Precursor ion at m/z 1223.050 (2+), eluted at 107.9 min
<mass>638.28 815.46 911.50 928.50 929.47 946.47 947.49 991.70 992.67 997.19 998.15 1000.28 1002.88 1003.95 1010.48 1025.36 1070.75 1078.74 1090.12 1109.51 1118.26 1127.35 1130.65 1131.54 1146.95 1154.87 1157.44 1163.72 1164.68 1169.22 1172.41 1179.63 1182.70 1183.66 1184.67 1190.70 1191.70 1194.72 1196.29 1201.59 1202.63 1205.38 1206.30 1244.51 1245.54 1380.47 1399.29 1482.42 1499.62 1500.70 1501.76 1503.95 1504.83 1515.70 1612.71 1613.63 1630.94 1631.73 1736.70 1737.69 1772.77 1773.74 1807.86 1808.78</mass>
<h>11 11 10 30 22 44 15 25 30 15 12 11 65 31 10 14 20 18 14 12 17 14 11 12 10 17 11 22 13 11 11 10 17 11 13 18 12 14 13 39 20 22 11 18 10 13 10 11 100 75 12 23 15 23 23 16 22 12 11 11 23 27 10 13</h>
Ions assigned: y6 638.28, y11 1157.44, y12 1244.51, y15 1499.62, y16 1612.71, y17 1772.77, b9 946.47, b11 1130.65, b12 1201.59, b17 1736.70, b18 1807.86, b8-H2O 815.46, b9-H2O 928.50, b9 isotope 947.49, b12 isotope 1202.63, y12 isotope 1245.54, y15 isotope 1500.70, y16 isotope 1613.63, b17 isotope 1737.69, y17 isotope 1773.74, b18 isotope 1808.78
What it could be: {"SQTVSAVC(cam)LPSASDDFAAGTTC(cam)VT": "90%"}
Elemental formula: C100H161N27O40S2
Backbone bonds with an ion: 8 of 23
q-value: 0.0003
Organism: Bos taurus
Residues whose order the peaks leave open: S1-V7, P10-S11, D14-A17, G19-T24

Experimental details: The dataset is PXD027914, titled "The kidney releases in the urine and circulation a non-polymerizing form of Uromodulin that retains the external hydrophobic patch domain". The sample analysed here came from Homo sapiens. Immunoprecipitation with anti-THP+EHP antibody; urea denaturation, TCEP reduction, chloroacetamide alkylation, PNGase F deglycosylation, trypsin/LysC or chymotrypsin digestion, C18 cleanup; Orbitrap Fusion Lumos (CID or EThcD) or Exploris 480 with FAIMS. Experimental condition: method: Orbitrap Fusion Lumos, chymotrypsin digest, CID. The protease used was chymotrypsin. Peptide fragmentation: CID. Fragments were measured at unit resolution, so match them within 0.5 m/z.